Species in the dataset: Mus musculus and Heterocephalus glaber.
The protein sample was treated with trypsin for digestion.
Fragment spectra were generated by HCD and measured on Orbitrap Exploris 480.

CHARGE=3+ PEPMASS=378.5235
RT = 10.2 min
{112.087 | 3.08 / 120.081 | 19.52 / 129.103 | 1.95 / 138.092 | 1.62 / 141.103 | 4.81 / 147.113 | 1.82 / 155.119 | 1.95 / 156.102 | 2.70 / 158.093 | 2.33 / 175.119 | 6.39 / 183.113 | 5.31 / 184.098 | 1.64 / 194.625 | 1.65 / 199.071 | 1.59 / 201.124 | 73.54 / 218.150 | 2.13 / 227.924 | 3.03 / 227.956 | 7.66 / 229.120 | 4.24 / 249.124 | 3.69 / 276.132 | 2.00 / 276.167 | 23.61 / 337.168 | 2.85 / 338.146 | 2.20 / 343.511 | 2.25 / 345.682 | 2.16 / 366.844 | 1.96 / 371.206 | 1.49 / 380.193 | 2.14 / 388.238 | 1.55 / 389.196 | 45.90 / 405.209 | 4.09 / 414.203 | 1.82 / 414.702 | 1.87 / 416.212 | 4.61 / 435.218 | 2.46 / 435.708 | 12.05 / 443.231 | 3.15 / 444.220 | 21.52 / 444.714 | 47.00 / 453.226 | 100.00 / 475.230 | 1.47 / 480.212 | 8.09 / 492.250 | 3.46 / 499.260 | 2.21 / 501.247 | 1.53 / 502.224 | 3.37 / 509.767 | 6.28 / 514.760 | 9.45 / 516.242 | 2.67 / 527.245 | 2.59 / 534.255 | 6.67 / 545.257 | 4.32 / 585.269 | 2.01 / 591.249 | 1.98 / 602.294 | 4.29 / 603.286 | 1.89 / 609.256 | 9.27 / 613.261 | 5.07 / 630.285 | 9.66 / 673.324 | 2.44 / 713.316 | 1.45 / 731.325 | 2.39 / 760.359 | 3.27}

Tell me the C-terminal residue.
Arginine, i.e. R.

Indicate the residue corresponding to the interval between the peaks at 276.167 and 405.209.
They sit 129.042 apart, and that matches glutamate (E) (residue mass 129.043).

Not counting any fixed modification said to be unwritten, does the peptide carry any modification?
No, nothing to report.

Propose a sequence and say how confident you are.
DLQSREETR, probability 99%

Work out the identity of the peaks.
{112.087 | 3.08 imm(R-NH3) / 120.081 | 19.52 ? / 129.103 | 1.95 ? / 138.092 | 1.62 ? / 141.103 | 4.81 ? / 147.113 | 1.82 ? / 155.119 | 1.95 ? / 156.102 | 2.70 ? / 158.093 | 2.33 y(1)-NH3 / 175.119 | 6.39 y(1) / 183.113 | 5.31 ? / 184.098 | 1.64 ? / 194.625 | 1.65 ? / 199.071 | 1.59 ? / 201.124 | 73.54 a(2) / 218.150 | 2.13 ? / 227.924 | 3.03 ? / 227.956 | 7.66 ? / 229.120 | 4.24 b(2) / 249.124 | 3.69 ? / 276.132 | 2.00 ? / 276.167 | 23.61 y(2) / 337.168 | 2.85 y(5)-NH3²⁺ / 338.146 | 2.20 ? / 343.511 | 2.25 ? / 345.682 | 2.16 y(5)²⁺ / 366.844 | 1.96 ? / 371.206 | 1.49 ? / 380.193 | 2.14 y(6)-H2O²⁺ / 388.238 | 1.55 ? / 389.196 | 45.90 y(6)²⁺ / 405.209 | 4.09 y(3) / 414.203 | 1.82 ? / 414.702 | 1.87 ? / 416.212 | 4.61 ? / 435.218 | 2.46 ? / 435.708 | 12.05 ? / 443.231 | 3.15 ? / 444.220 | 21.52 y(7)-H2O²⁺ / 444.714 | 47.00 y(7)-NH3²⁺ / 453.226 | 100.00 y(7)²⁺ / 475.230 | 1.47 ? / 480.212 | 8.09 ? / 492.250 | 3.46 ? / 499.260 | 2.21 ? / 501.247 | 1.53 ? / 502.224 | 3.37 int SREE / 509.767 | 6.28 y(8)²⁺ / 514.760 | 9.45 ? / 516.242 | 2.67 y(4)-H2O / 527.245 | 2.59 ? / 534.255 | 6.67 y(4) / 545.257 | 4.32 ? / 585.269 | 2.01 ? / 591.249 | 1.98 ? / 602.294 | 4.29 ? / 603.286 | 1.89 ? / 609.256 | 9.27 ? / 613.261 | 5.07 ? / 630.285 | 9.66 ? / 673.324 | 2.44 y(5)-NH3 / 713.316 | 1.45 ? / 731.325 | 2.39 ? / 760.359 | 3.27 y(6)-NH3}

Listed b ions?
b2.

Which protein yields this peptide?
Protein NipSnap homolog 1 (Nipsnap1, O55125, Mus musculus), residues 239 to 247 (other genes whose proteins hold it: 2).

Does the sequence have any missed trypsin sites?
1 skipped, after R5.